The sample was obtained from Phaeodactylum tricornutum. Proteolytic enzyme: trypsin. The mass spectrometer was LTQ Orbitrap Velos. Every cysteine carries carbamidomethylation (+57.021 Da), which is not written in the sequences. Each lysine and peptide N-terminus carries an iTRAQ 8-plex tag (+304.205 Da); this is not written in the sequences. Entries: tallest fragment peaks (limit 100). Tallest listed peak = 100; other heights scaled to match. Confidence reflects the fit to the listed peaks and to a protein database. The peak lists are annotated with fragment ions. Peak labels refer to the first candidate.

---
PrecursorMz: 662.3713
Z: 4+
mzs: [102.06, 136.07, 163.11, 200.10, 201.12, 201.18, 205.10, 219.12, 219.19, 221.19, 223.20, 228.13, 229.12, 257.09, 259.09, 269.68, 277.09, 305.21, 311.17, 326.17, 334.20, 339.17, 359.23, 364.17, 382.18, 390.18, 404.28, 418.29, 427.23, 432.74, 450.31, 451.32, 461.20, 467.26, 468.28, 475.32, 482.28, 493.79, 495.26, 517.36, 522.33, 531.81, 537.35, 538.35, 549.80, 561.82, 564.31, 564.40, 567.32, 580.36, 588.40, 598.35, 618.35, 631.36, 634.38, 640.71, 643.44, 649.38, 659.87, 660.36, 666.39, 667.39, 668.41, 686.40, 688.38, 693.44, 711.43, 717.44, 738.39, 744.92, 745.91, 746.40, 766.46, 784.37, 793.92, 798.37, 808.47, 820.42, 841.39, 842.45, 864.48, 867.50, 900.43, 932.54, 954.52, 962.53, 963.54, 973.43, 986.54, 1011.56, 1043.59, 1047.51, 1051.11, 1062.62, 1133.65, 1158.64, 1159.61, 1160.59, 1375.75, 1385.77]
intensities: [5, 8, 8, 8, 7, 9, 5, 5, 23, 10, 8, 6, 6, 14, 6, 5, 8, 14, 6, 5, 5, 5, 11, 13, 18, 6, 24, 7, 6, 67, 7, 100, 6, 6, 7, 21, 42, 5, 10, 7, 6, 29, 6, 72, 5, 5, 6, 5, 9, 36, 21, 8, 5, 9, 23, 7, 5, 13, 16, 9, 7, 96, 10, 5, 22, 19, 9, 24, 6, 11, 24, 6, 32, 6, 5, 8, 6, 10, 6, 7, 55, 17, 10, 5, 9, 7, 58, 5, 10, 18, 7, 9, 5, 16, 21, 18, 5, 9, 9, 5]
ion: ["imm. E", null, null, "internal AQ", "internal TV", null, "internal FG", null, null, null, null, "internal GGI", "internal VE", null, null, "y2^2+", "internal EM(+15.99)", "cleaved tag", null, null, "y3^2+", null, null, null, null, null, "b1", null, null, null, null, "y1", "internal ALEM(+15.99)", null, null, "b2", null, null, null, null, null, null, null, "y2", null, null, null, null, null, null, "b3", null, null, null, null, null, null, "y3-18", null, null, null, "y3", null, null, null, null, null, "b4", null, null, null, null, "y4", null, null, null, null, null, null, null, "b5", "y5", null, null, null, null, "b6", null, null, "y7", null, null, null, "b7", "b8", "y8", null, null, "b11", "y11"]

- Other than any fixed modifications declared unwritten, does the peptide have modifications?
  Yes, the peptide carries oxidation on M5.

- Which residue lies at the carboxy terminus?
  Lysine [K].

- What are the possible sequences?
  VALEM(+15.99)VVAQGGIFGSTVESK
Probability: 0.99
Other contenders: nothing close

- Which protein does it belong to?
  Isochorismatase-like domain-containing protein (PTTT1_LOCUS8311, A0A8J9X1Y0), residues 169 to 188.

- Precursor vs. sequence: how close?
  The computed m/z is 662.3713; the error is therefore 0.0 ppm.

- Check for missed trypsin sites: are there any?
  No site was missed.

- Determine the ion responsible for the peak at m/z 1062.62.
  The peak at m/z 1062.62 is b7: the first 7 residues (VALEMVV), charge 1+.